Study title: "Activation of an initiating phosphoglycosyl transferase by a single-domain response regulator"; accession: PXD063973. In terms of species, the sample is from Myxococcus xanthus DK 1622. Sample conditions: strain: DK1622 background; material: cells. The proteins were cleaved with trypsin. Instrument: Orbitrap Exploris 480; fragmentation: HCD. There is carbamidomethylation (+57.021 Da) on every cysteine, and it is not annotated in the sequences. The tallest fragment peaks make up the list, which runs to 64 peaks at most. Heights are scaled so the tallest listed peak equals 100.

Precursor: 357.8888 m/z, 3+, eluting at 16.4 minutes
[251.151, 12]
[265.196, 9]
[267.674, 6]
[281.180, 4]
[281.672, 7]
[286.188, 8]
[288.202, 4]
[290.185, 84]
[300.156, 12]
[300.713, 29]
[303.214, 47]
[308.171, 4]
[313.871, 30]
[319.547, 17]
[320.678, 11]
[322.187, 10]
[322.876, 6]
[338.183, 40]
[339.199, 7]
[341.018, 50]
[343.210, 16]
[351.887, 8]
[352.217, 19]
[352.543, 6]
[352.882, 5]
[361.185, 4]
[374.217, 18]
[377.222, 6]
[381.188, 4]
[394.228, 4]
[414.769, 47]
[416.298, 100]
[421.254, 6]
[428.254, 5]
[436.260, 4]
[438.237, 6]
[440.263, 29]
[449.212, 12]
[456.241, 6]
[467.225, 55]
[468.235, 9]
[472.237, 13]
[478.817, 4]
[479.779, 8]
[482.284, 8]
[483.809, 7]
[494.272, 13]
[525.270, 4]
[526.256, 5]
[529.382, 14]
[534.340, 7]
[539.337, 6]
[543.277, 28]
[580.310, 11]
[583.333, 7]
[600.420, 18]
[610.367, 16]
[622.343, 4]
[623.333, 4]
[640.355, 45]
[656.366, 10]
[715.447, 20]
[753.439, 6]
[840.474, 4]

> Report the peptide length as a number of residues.
A total of 9 residues.

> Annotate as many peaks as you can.
265.196 y4^2+ | 286.188 y2-NH3 | 300.156 LDA internal | 300.713 y5^2+ | 303.214 y2 | 319.547 y8^3+ | 339.199 b3-H2O | 351.887 p-H2O^3+ | 352.217 p-NH3^3+ | 414.769 y7^2+ | 416.298 y3 | 428.254 KLDA internal | 472.237 b4 | 478.817 y8^2+ | 525.270 b5-H2O | 526.256 b5-NH3 | 529.382 y4 | 543.277 b5 | 600.420 y5 | 656.366 b6 | 715.447 y6

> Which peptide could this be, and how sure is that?
DKLDAIIKR, probability 99%
Further peaks fit a co-eluting peptide: HKDLLEYR (3+), giving 338.183 y2 | 381.188 b3 | 467.225 y3 | 494.272 b4 | 580.310 y4